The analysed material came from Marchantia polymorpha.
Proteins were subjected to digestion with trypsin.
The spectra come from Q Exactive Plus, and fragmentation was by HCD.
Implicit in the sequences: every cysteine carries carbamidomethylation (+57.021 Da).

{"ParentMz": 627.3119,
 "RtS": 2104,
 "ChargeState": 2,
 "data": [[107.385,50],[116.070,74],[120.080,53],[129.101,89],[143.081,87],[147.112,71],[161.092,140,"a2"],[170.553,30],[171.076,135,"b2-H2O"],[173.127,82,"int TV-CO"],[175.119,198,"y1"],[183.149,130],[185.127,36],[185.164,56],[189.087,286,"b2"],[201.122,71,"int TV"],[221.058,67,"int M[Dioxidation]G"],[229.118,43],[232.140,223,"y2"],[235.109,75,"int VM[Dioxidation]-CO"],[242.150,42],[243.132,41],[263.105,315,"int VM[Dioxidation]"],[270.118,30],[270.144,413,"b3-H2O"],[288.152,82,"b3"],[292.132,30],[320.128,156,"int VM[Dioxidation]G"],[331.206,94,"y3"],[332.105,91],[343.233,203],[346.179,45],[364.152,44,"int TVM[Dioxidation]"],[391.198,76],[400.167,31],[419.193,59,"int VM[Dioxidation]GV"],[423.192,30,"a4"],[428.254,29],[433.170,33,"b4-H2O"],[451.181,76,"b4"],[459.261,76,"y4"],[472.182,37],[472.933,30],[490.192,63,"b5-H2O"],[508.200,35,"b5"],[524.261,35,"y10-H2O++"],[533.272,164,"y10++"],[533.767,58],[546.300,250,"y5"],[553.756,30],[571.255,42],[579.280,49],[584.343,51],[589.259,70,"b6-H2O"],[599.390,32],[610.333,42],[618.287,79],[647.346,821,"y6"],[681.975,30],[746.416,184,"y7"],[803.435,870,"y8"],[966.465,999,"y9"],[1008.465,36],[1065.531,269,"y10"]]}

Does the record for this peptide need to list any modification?
Yes. Reportable: dioxidation on M4.

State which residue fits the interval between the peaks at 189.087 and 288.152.
Spacing 99.065 -> valine (V), residue mass 99.068.

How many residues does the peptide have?
Residue count: 12.

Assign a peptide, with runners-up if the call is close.
STVM[Dioxidation]GVTSQVGR
Confidence: 90%
Other contenders: none close

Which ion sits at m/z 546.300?
mz=546.300; ion=y5; description=the last 5 residues (SQVGR), charge 1+

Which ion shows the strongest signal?
m/z 966.465 is assigned as y9, that is, the last 9 residues (MGVTSQVGR), charge 1+.

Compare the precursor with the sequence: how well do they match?
The expected m/z is 627.3114, making the error +0.9 ppm.

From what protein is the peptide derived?
FAS1 domain-containing protein (AXG93_4587s1020, A0A176WN94), residues 88 to 99; the same sequence is also encoded elsewhere (other genes: 1).